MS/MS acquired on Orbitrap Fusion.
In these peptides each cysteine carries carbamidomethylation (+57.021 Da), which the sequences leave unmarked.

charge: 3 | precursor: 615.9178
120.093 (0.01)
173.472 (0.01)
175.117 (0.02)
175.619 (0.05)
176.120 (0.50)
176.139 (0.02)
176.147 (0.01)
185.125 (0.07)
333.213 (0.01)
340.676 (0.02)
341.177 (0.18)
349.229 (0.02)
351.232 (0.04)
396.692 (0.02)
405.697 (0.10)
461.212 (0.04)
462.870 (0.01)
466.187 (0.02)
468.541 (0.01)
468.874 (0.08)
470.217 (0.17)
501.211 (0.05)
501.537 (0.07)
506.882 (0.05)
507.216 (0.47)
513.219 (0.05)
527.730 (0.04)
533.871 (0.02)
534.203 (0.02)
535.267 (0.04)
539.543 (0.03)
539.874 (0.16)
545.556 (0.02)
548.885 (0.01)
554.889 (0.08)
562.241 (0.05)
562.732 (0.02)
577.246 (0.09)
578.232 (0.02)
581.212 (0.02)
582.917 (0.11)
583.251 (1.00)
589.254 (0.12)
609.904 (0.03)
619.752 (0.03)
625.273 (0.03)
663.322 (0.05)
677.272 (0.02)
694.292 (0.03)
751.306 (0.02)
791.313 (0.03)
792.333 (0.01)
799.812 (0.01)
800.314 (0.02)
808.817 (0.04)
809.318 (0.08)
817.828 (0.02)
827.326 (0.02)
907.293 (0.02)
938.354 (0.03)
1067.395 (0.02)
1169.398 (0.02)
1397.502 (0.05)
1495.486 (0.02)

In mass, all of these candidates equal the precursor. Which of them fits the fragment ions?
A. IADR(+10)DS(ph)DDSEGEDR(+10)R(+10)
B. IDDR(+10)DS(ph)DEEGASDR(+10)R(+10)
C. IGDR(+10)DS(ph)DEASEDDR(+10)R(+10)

Answer: B
b and y ions matched to peaks: 4 for A, 10 for B and 4 for C.

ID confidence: 0.99
Ions assigned:
| m/z | ion |
|---|---|
| 176.120 | y(2)++ |
| 185.125 | y(1) |
| 341.177 | y(6)++ |
| 351.232 | y(2) |
| 396.692 | y(7)-H2O++ |
| 405.697 | y(7)++ |
| 461.212 | y(8)-H2O++ |
| 470.217 | y(8)++ |
| 501.537 | y(12)+++ |
| 527.730 | y(9)++ |
| 534.203 | b(9)-H3PO4++ |
| 539.874 | y(13)+++ |
| 562.241 | y(10)-H3PO4++ |
| 562.732 | y(10)-H3PO4++ isotope |
| 583.251 | parent-H3PO4+++ |
| 609.904 | parent-H2O+++ |
| 619.752 | y(11)-H3PO4++ |
| 625.273 | b(5) |
| 694.292 | b(6)-H3PO4 |
| 817.828 | y(14)-H3PO4++ |
| 907.293 | b(7) |
| 938.354 | b(8)-H3PO4 |
| 1067.395 | b(9)-H3PO4 |
| 1495.486 | b(13) |